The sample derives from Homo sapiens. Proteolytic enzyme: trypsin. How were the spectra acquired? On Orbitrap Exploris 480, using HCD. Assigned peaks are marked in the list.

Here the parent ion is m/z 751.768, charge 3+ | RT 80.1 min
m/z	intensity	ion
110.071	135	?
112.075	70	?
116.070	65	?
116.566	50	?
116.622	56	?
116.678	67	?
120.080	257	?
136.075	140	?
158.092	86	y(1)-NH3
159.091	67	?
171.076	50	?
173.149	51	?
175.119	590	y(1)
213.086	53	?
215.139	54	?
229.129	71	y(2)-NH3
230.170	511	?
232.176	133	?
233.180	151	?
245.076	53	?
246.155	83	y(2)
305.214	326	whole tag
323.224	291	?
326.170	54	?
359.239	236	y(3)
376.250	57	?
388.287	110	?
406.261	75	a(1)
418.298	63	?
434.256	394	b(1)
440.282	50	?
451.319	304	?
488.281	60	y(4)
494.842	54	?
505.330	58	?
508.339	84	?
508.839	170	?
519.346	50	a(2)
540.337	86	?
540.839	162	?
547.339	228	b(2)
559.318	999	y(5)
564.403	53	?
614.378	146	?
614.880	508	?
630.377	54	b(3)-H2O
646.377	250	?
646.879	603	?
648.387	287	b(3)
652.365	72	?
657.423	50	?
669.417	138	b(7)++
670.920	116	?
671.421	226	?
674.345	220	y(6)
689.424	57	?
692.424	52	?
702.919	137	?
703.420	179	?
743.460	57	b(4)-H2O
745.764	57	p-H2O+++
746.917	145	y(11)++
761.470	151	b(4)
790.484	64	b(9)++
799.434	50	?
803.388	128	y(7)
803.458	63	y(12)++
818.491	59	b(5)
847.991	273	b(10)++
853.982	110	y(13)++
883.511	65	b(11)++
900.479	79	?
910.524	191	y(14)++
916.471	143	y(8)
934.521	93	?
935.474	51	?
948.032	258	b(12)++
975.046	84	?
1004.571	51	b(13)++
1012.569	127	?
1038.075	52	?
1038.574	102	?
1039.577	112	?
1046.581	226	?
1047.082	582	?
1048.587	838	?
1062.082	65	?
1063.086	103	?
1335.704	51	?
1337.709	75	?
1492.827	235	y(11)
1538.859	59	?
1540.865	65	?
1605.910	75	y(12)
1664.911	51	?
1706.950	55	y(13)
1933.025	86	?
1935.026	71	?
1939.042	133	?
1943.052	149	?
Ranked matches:
- [TMTpro]-ELTIGSK[TMTpro]LQ[Deamidated]DAEIAR, 0.99
Modifications: a TMTpro tag on the N-terminus, a TMTpro tag on K7 and deamidation on Q9
Chemical formula: C86[13C]14H171N21[15N]4O32
Backbone bonds with an ion: 13 of 14
Species: Homo sapiens
Precursor neutral mass: 2252.282 Da